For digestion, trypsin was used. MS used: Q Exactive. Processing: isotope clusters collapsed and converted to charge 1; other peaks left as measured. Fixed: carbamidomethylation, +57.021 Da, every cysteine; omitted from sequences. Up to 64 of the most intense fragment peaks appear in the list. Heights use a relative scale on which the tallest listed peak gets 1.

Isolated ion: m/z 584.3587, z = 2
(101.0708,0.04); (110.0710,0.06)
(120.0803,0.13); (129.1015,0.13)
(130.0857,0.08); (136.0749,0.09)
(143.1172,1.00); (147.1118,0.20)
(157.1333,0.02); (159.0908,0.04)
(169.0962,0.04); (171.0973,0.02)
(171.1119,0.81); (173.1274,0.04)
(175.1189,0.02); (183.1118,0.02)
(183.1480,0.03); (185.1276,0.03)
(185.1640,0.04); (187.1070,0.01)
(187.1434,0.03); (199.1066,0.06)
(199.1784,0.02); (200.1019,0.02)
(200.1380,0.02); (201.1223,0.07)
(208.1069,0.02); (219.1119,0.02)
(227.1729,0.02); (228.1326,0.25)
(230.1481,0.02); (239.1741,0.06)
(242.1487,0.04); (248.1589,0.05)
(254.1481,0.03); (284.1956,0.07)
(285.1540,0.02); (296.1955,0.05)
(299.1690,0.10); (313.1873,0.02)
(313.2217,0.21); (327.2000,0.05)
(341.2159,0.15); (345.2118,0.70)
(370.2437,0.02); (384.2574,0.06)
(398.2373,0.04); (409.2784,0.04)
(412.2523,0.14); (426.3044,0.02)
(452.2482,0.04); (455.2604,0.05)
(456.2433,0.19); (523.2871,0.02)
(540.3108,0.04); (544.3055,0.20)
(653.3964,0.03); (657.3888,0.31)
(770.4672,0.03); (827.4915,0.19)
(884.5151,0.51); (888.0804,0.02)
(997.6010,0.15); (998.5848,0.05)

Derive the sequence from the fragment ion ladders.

The precursor is at m/z 584.3587, its charge is 2+, and its neutral mass is 1166.703 Da.

From a start of water plus a proton (19.018), the y ions read from the C-terminal end:
y1 147.1118: +128.0940 = K
y2 248.1589: +101.0471 = T
y3 345.2118: +97.0529 = P
y5 544.3055: +199.0937 = a gap that fits A + Q (order open)
y6 657.3888: +113.0833 = L/I
y7 770.4672: +113.0784 = L/I
y8 827.4915: +57.0243 = G
y9 884.5151: +57.0236 = G
y10 997.6010: +113.0859 = L/I
Last y ion to MH+: 170.11 = a gap that fits A + V, or G + L/I (order open)

The b ions, taken from the N-terminus, build up from a proton (1.007):
b2 171.1119: +170.1046 = a gap that fits A + V, or G + L/I (order open)
b3 284.1956: +113.0837 = L/I
b4 341.2159: +57.0203 = G
b5 398.2373: +57.0214 = G

Putting the steps together: <gap 170.1046>LGGLL<gap 199.0937>PTK. This is not a full sequence. I and L are not distinguished.

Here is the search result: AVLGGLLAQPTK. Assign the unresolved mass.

Gap 170.1046 -> AV (170.106)
Gap 199.0937 -> AQ (199.096)
Whole peptide: calculated 1166.702 Da, measured 1166.703.

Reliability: 0.99
Marked peaks:
147.1118	y1+ +K
248.1589	y2+ +T
345.2118	y3+ +P
544.3055	y5+ +AQ
657.3888	y6+ +L
770.4672	y7+ +L
827.4915	y8+ +G
884.5151	y9+ +G
997.6010	y10+ +L
171.1119	b2+ +AV
284.1956	b3+ +L
341.2159	b4+ +G
398.2373	b5+ +G
129.1015	y1-H2O+
130.0857	y1-NH3+
230.1481	y2-H2O+
327.2000	y3-H2O+
455.2604	y4-H2O+
456.2433	y4-NH3+
143.1172	a2+
313.2217	a4+
370.2437	a5+
157.1333	LA-CO internal
185.1276	LA internal
199.1066	PT internal
199.1784	LL-CO internal
200.1019	AQ internal
227.1729	LL internal
228.1326	LGG internal
313.1873	LAQ internal
101.0708	imm. Q